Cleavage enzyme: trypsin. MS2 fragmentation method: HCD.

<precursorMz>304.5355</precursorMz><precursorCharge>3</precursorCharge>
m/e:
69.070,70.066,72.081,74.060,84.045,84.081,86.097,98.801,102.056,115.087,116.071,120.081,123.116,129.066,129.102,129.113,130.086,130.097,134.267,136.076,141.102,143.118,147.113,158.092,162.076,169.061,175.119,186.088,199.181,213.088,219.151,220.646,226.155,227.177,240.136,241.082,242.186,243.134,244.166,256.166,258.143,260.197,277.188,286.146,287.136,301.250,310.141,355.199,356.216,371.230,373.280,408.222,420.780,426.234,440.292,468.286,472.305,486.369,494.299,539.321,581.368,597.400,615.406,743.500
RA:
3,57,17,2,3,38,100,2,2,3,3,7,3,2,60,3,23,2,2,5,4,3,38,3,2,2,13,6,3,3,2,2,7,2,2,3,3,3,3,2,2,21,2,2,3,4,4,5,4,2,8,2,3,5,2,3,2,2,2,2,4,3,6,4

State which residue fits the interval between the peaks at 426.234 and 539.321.
The residue mass of leucine or isoleucine (L/I) is 113.084, which matches the gap of 113.087.

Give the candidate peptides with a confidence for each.
APKELLLK
Reliability: very high

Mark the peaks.
imm P at 70.07, y1 2+ at 74.06, imm E-H2O at 84.05, imm K-NH3 at 84.08, imm L/I at 86.10, imm E at 102.06, y1-H2O at 129.10, y1-NH3 at 130.09, a2 at 141.10, y1 at 147.11, internal LL-CO at 199.18, internal PK at 226.16, internal LL at 227.18, internal KE-H2O at 240.14, y2-H2O at 242.19, internal EL at 243.13, internal KE at 258.14, y2 at 260.20, internal PKE at 355.20, internal ELL at 356.22, internal KEL at 371.23, y3 at 373.28, b4-H2O at 408.22, y7 2+ at 420.78, b4 at 426.23, y4 at 486.37, b5 at 539.32, internal PKELL at 581.37, y5-H2O at 597.40, y5 at 615.41, y6 at 743.50

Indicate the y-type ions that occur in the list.
y1, y2, y3, y4, y5, y6 and y7.

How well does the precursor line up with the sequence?
Calculated m/z 304.5357 implies an error of -0.5 ppm.

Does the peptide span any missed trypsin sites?
1 (after K3).

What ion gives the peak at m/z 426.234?
m/z 426.234 is due to b4, that is, the first 4 residues (APKE), charge 1+.